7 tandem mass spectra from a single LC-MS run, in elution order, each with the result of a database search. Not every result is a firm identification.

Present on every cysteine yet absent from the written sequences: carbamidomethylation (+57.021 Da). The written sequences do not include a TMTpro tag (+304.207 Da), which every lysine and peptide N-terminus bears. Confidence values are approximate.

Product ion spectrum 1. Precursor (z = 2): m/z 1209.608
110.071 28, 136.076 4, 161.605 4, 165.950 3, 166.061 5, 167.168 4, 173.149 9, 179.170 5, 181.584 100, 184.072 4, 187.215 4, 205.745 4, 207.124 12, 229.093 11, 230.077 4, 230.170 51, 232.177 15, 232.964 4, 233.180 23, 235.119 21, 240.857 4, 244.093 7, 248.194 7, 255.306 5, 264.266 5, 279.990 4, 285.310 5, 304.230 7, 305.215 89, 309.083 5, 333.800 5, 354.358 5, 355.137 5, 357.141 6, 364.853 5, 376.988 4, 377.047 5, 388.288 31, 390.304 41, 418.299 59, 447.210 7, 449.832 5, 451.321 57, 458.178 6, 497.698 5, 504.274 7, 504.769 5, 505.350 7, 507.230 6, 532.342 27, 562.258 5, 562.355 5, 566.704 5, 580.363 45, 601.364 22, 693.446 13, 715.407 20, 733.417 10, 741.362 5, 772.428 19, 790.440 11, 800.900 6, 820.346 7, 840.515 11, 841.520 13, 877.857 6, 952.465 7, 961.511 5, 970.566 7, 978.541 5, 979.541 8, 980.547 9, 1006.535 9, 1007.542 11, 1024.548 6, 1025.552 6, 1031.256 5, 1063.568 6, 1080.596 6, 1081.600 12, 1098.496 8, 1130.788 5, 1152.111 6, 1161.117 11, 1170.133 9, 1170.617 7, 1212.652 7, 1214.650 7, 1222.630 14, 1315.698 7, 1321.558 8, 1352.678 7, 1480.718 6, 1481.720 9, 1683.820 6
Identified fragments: y1 = 451.321, y2 = 580.363, y3 = 693.446, y4 = 840.515, y7 = 1212.652, b1 = 418.299, b2 = 532.342, b4 = 733.417, b5 = 790.440, b7 = 1024.548, y2-H2O = 562.355, y6-H2O = 1080.596, b3-H2O = 601.364, b4-H2O = 715.407, b5-H2O = 772.428, b7-H2O = 1006.535, a1 = 390.304, imm. H = 110.071, intact tag = 305.215, y4 isotope = 841.520, b7-H2O isotope = 1007.542, b7 isotope = 1025.552, y6-H2O isotope = 1081.600
Possible identities:
* INSNGPHT(ph)NEEFIEK at M+1 [favoured]
* INS(ph)NGPHTNEEFIEK at M+1 [outside chance]
The site of the modification is ambiguous.

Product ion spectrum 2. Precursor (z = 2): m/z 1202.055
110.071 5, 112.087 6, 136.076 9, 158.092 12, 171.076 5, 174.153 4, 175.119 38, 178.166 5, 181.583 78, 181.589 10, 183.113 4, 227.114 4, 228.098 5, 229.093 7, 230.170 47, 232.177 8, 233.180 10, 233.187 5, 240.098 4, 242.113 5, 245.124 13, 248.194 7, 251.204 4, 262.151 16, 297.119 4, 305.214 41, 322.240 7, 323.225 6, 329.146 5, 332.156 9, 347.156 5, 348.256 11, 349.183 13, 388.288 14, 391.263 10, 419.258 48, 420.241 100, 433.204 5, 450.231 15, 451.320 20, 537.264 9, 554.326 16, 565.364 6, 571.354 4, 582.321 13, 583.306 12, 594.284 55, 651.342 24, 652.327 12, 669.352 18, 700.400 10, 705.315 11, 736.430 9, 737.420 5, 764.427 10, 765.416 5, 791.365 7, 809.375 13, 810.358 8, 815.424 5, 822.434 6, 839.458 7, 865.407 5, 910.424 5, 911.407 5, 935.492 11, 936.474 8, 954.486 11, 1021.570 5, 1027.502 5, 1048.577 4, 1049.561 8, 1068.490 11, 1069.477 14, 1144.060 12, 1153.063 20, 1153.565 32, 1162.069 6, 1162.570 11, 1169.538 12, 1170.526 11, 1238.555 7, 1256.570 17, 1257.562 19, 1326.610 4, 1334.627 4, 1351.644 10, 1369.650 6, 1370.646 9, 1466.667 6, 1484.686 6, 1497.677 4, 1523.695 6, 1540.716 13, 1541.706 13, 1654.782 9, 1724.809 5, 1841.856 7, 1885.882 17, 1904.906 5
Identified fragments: y1 = 175.119, y2 = 262.151, y3 = 349.183, y4 = 450.231, y5 = 537.264, y6 = 594.284, y8 = 809.375, y9 = 910.424, y11 = 1068.490, y12 = 1169.538, y13 = 1256.570, y14 = 1369.650, y16 = 1540.716, b1 = 420.241, b2 = 583.306, y1-NH3 = 158.092, y2-NH3 = 245.124, y3-NH3 = 332.156, y4-NH3 = 433.204, y7-NH3 = 705.315, y8-H2O = 791.365, y13-H2O = 1238.555, y14-H2O = 1351.644, y15-NH3 = 1466.667, y16-NH3 = 1523.695, y19-H3PO4 = 1885.882, b3-H3PO4 = 652.327, b4-H3PO4 = 765.416, b5-H3PO4 = 822.434, b6-H3PO4 = 936.474, b7-H3PO4 = 1049.561, precursor-H3PO4++ = 1153.063, internal STGT = 347.156, imm. R-NH3 = 112.087, imm. Y = 136.076, intact tag = 305.214, precursor-H3PO4++ isotope = 1153.565, y14 isotope = 1370.646, y16 isotope = 1541.706
Possible identities:
* N(deam)YS(ph)LGNLSTGTTSQGSTSSR [probable]
PTMs: deamidation on N1 and phosphorylation on S3

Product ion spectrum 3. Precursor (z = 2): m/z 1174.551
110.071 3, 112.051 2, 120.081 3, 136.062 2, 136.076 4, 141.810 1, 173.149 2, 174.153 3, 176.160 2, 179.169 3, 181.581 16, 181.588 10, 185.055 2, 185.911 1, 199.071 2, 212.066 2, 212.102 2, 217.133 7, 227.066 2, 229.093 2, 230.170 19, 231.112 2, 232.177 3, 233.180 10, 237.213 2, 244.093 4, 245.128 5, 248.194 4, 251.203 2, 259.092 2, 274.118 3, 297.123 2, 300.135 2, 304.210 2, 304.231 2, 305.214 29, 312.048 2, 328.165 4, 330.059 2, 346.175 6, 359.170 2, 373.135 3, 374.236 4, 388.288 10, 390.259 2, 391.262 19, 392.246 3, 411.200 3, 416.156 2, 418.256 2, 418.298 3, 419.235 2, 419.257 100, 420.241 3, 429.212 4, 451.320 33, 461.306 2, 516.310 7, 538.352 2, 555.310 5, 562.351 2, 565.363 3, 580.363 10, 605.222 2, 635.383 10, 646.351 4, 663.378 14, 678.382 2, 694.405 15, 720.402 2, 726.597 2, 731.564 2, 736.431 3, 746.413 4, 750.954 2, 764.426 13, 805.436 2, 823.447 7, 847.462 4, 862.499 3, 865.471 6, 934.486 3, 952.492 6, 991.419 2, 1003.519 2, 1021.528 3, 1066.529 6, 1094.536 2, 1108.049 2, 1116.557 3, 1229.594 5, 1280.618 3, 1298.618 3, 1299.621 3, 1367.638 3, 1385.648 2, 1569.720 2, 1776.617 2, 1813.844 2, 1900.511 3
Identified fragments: y1 = 451.320, y2 = 580.363, y3 = 694.405, y4 = 823.447, y6 = 1066.529, y7 = 1229.594, b1 = 419.257, b2 = 516.310, b3 = 663.378, b4 = 764.426, b5 = 865.471, y2-H2O = 562.351, y4-H2O = 805.436, y9-H3PO4 = 1385.648, b3-NH3 = 646.351, b4-H2O = 746.413, b5-H2O = 847.462, b7-H3PO4 = 1021.528, a1 = 391.262, a3 = 635.383, a4 = 736.431, internal PF-CO = 217.133, internal NE = 244.093, internal PF = 245.128, internal EE = 259.092, internal PFT-H2O = 328.165, internal PFT = 346.175, internal NEE = 373.135, imm. F = 120.081, imm. Y = 136.076, intact tag = 305.214
Possible identities:
* NPFTTSS(ph)YNEENEK [favoured]
* NPFTTS(ph)SYNEENEK [outside chance]
The site of the modification is ambiguous.

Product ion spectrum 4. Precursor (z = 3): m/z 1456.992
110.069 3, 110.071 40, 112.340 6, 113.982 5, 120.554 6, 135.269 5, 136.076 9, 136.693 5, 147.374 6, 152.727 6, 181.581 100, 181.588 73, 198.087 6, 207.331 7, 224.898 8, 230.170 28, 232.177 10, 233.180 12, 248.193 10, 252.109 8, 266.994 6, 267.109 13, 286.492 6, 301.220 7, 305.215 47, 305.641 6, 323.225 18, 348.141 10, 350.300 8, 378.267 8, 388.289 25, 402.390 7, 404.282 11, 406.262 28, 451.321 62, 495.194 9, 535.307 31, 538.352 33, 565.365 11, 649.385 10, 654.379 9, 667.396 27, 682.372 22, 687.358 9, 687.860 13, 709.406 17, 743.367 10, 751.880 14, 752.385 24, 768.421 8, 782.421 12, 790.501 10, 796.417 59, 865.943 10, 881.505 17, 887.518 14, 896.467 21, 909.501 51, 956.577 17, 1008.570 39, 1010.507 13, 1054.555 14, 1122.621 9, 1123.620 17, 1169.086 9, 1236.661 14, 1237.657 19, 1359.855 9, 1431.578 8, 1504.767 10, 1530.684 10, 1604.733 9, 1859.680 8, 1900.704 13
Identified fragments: y1 = 451.321, y2 = 538.352, y3 = 667.396, y4 = 782.421, y5 = 896.467, y6 = 1010.507, y10 = 1530.684, b1 = 406.262, b2 = 535.307, b3 = 682.372, b4 = 796.417, b5 = 909.501, b6 = 1008.570, b7 = 1122.621, b8 = 1236.661, b9++ = 687.358, b10++ = 751.880, y3-H2O = 649.385, b10-NH3++ = 743.367, a1 = 378.267, a3 = 654.379, a4 = 768.421, a5 = 881.505, internal NH = 252.109, internal HE = 267.109, internal NNHE = 495.194, imm. H = 110.071, imm. Y = 136.076, intact tag = 305.215, b9++ isotope = 687.860, b10++ isotope = 752.385, b7 isotope = 1123.620, b8 isotope = 1237.657
Possible identities:
* TEFNLVNNHEINT(ph)DQNDNNQVYDNQNNDESK at M+1 [uncertain]
* TEFNLVNNHEIN(deam)T(ph)DQNDNNQVYDNQNNDESK [outside chance]
* TEFNLVNNHEINTDQNDNNQVY(ph)DNQNNDESK at M+1 [outside chance]

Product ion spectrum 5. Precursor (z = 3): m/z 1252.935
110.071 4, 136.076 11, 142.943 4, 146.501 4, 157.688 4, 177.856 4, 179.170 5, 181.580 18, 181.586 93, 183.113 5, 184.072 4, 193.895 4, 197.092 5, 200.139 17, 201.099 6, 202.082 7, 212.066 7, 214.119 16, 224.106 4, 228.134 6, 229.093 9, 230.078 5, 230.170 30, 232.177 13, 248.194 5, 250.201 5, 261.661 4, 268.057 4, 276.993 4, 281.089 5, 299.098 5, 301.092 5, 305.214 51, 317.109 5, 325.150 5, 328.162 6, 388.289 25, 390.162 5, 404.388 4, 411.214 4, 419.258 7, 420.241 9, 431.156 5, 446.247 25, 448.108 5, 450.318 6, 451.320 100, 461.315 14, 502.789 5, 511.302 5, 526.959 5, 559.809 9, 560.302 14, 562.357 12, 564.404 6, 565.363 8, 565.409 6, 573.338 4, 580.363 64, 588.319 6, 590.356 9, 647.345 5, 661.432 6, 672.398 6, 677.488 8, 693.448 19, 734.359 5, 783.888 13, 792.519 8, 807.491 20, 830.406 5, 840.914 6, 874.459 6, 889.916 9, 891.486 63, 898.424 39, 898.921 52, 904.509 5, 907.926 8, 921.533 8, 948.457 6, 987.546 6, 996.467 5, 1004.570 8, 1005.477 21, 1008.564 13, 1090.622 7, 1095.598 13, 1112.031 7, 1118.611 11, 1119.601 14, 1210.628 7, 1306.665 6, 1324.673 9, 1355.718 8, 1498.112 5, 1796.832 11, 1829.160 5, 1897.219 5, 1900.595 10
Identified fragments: y1 = 451.320, y2 = 580.363, y3 = 693.448, y4 = 807.491, y5 = 921.533, y6 = 1008.564, y7 = 1095.598, b1 = 461.315, b2 = 590.356, b5 = 891.486, b5++ = 446.247, b6 = 1004.570, b6++ = 502.789, b7 = 1118.611, b7++ = 559.809, y2-H2O = 562.357, y5-NH3 = 904.509, y9-NH3 = 1306.665, b3-NH3 = 672.398, b5-NH3 = 874.459, b6-NH3 = 987.546, b11-H3PO4++ = 783.888, b12-H3PO4++ = 840.914, b13-H3PO4++ = 898.424, b15-H3PO4++ = 1005.477, b17-H3PO4++ = 1112.031, a3 = 661.432, a7 = 1090.622, internal NS-H2O = 184.072, internal LN-CO = 200.139, internal NN-CO = 201.099, internal NS = 202.082, internal VN = 214.119, internal LN = 228.134, internal NN = 229.093, internal DN = 230.078, internal SDN-H2O = 299.098, internal SDN = 317.109, imm. Y = 136.076, intact tag = 305.214, b13-H3PO4++ isotope = 898.921
Possible identities:
* REVSDLNT(ph)YSDNDVN(deam)VNINNSSNNIEK [uncertain]
* REVSDLNT(ph)YSDN(deam)DVNVNINNSSNNIEK [outside chance]
* REVSDLNT(ph)YSDNDVNVNINN(deam)SSNNIEK [outside chance]
* REVSDLN(deam)T(ph)YSDNDVNVNINNSSNNIEK [outside chance]

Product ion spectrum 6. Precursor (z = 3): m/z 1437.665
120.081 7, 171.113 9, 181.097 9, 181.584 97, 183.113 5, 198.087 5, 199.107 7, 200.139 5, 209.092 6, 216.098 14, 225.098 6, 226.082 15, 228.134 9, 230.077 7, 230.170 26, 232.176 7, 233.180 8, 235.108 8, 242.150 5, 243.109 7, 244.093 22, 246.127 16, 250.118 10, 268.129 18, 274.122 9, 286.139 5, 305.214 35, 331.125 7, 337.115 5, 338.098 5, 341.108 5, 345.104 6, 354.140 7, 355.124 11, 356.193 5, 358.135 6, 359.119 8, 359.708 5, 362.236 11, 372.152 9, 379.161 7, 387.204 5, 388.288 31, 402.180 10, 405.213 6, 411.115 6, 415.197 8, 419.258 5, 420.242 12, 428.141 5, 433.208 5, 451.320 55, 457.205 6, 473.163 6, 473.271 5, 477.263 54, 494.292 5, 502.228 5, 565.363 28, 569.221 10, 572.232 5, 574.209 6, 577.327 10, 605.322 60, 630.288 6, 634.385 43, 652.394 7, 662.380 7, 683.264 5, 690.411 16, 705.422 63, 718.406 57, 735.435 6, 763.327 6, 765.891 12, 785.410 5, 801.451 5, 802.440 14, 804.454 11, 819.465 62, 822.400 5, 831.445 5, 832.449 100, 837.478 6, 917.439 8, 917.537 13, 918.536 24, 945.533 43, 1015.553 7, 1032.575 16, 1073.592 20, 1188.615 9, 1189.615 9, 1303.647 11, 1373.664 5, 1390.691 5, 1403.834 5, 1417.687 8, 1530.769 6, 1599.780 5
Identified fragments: y1 = 451.320, y2 = 565.363, y5 = 917.439, b1 = 362.236, b2 = 477.263, b3 = 605.322, b4 = 718.406, b5 = 832.449, b6 = 945.533, b7 = 1073.592, b8 = 1188.615, b9 = 1303.647, b10 = 1417.687, b11 = 1530.769, y3-H3PO4 = 634.385, y4-H3PO4 = 705.422, y5-H3PO4 = 819.465, y6-H3PO4 = 918.536, y7-H3PO4 = 1032.575, y10-H3PO4 = 1390.691, a3 = 577.327, a4 = 690.411, a5 = 804.454, a6 = 917.537, internal PT-CO = 171.113, internal PT-H2O = 181.097, internal SQ-H2O = 198.087, internal PT = 199.107, internal LN-CO = 200.139, internal SQ = 216.098, internal LN = 228.134, internal DN = 230.077, internal SF = 235.108, internal QL = 242.150, internal QN = 243.109, internal DQ = 244.093, internal LC-CO = 246.127, internal PTS-H2O = 268.129, internal LC = 274.122, internal PTS = 286.139, internal SQD = 331.125, internal DDN = 345.104, internal QNE-H2O = 354.140, internal QLN = 356.193, internal QDN = 358.135, internal QDD = 359.119, internal QNE = 372.152, internal LCI = 387.204, internal CIQ = 402.180, internal PTSF = 433.208, internal NENV = 457.205, internal QDDN = 473.163, imm. F = 120.081, intact tag = 305.214, b8 isotope = 1189.615
Possible identities:
* GDQLNIQDDNLCIQNEPTSFSQDNENVNAS(ph)NK at M+1 [secure]
PTMs: phosphorylation on S30

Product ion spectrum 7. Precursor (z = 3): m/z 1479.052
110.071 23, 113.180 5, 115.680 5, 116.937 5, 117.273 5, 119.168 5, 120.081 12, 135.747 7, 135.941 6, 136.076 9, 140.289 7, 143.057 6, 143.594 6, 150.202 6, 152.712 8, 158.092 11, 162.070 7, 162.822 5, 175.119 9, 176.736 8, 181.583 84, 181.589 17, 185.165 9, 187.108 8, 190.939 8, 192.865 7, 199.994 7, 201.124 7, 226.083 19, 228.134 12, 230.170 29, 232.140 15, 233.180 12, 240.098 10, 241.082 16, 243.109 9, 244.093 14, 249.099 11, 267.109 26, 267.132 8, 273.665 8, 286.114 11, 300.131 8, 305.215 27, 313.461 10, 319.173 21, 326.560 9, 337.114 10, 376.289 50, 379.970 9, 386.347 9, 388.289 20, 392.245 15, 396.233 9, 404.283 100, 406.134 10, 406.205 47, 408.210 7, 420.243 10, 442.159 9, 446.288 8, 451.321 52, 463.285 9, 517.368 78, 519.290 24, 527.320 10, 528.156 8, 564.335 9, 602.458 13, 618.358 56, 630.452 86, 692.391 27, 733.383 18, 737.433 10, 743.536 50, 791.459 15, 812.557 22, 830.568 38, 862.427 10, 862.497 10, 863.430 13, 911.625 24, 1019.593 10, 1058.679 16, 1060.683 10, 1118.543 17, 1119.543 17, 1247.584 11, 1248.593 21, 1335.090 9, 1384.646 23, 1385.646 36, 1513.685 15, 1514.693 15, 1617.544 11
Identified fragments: y1 = 175.119, y2 = 232.140, y3 = 319.173, y4 = 406.205, y5 = 519.290, y6 = 618.358, y7 = 733.383, y8 = 862.427, y10 = 1118.543, y11 = 1247.584, y12 = 1384.646, y13 = 1513.685, y15++ = 863.430, b1 = 404.283, b2 = 517.368, b3 = 630.452, b4 = 743.536, b5 = 830.568, b7 = 1058.679, y1-NH3 = 158.092, b5-H2O = 812.557, b6-H2O = 911.625, a1 = 376.289, a3 = 602.458, internal SV = 187.108, internal LS = 201.124, internal EN-H2O = 226.083, internal QV = 228.134, internal NQ = 243.109, internal EN = 244.093, internal EH-H2O = 249.099, internal EH = 267.109, internal NGN = 286.114, internal GNQ = 300.131, imm. H = 110.071, intact tag = 305.215, y10 isotope = 1119.543, y11 isotope = 1248.593, y12 isotope = 1385.646, y13 isotope = 1514.693
Possible identities:
* VILLSVENGNQVNEEENQS(ph)QVVLEHEQQEDVLSSGR at M+2 [uncertain]
* VILLSVEN(deam)GNQVNEEENQS(ph)QVVLEHEQQEDVLSSGR at M+1 [outside chance]
* VILLSVENGNQVN(deam)EEENQS(ph)QVVLEHEQQEDVLSSGR at M+1 [outside chance]
* VILLSVENGNQVNEEEN(deam)QS(ph)QVVLEHEQQEDVLSSGR at M+1 [outside chance]
Deamidation and a 13C precursor both add about 1 Da.

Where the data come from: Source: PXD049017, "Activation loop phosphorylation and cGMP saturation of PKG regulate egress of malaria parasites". The sample material stems from Plasmodium falciparum 3D7. Saponin-lysed schizonts, urea extraction, LysC/trypsin digestion, TMTpro 18-plex labelling, SMOAC (TiO2 and Fe-NTA) phosphopeptide enrichment, high-pH reversed-phase fractionation; nanoLC on 50 cm EASY-Spray column, Orbitrap DDA with HCD MS2 and SPS MS3. The sample: strain: 3D7; material: schizonts; treatment: compound 2 for 2 h then washout for 15 min; extract: phosphopeptides (SMOAC TiO2 and Fe-NTA), high pH reversed-phase fraction; tmt mix: PKG-GFP control, pkg T695A and pkg T695E lines (rapamycin treated), 3 biological x 2 technical replicates; fraction: 4. Proteolytic enzyme: trypsin. Spectra were recorded on Orbitrap Eclipse using HCD fragmentation.